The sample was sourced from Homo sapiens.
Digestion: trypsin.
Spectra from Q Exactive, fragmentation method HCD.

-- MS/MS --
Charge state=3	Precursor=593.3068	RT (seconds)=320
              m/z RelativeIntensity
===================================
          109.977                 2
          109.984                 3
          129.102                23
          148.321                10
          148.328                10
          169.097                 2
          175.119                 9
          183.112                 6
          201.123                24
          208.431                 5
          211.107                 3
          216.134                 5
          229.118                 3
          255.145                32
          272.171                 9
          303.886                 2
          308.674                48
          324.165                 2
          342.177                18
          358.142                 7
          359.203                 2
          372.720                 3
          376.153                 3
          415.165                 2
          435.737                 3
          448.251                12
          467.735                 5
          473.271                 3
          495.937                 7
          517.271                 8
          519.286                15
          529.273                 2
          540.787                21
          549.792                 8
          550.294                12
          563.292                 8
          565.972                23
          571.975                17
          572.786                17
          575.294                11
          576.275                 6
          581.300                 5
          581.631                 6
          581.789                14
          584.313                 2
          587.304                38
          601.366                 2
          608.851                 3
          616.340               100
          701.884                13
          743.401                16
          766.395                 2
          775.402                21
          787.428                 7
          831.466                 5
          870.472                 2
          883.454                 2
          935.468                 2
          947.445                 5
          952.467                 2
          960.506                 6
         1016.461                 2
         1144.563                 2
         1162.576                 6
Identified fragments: y1 +R = 175.119, y4 +ATT = 448.251, y5 +A = 519.286, y6 +P = 616.340, y6++ = 308.674, y7++ +K = 372.720, y8 +S = 831.466, y9 +E = 960.506, y11++ +KK = 608.851, y13++ +GE = 701.884, y14++ +M[Oxidation] = 775.402, y14+++ = 517.271, y15+++ +V = 550.294, b2 +EV = 229.118, b3 +M[Oxidation] = 376.153, b8 = 947.445, b10 +SK = 1162.576, b10++ = 581.789, y3-H2O = 359.203, y14-CH4SO++ = 743.401, y14-H2O++ = 766.395, b2-H2O = 211.107, b3-H2O = 358.142, b4-H2O = 415.165, b8-CH4SO = 883.454, b9-H2O = 1016.461, b10-H2O = 1144.563, b10-H2O++ = 572.786, a2 = 201.123, p-CH4SO+++ = 571.975, p-H2O+++ = 587.304, int PA = 169.097, int SK = 216.134, int KKES = 473.271
Proposed peptides:
1. EVM[Oxidation]GEKKESKPAATTR | very high, 99%
Modified residues: oxidation on M3; Theoretical neutral mass: 1776.9040 Da; Precursor mass error: -3.0 ppm; Explained intensity: 64%; Backbone bonds with an ion: 11 of 15; Source protein: Mitochondrial inner membrane m-AAA protease component AFG3L2 (AFG3L2, Q9Y4W6); Protein positions: 91-106; Residues whose order the peaks leave open: G4-E5, A13-T15